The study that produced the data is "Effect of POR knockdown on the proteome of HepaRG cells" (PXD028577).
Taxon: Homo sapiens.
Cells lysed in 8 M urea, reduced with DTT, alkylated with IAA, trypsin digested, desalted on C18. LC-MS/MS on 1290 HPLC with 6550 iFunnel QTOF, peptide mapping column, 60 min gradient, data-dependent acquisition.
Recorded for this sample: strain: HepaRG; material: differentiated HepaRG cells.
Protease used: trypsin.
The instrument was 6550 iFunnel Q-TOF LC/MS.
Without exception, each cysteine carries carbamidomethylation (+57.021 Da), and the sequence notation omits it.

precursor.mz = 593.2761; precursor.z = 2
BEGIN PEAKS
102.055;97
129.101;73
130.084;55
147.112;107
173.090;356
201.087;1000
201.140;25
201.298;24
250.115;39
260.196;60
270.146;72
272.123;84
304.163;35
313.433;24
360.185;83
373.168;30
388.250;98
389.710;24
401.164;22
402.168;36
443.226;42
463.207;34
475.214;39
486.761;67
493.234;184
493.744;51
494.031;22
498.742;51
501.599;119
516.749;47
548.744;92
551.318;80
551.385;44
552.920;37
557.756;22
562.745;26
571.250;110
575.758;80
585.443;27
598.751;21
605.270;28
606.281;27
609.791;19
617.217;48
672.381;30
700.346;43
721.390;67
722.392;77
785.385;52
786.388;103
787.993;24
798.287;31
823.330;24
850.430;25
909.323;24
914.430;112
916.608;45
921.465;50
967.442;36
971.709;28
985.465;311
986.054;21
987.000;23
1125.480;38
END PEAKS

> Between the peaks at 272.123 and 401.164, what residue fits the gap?
The residue mass of glutamate (E) is 129.043, which matches the gap of 129.041.

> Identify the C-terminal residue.
K, lysine.

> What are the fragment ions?
Imm-E 102.055; y1-H2O 129.101; y1 147.112; a2 173.090; b2 201.087; y2 260.196; b3 272.123; a4 373.168; y3 388.250; b4 401.164; y8^2 493.234; y9-H2O^2 548.744; y4 551.318; y9^2 557.756; b6-H2O 617.217; y6-CH4SO 721.390; y6 785.385; b7 798.287; y7-CH4SO 850.430; b8-NH3 909.323; y7 914.430; y8-CH4SO 921.465; y8-H2O 967.442; y8 985.465

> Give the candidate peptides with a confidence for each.
* AEAESM[+15.9949]YQIK (prob. 99%)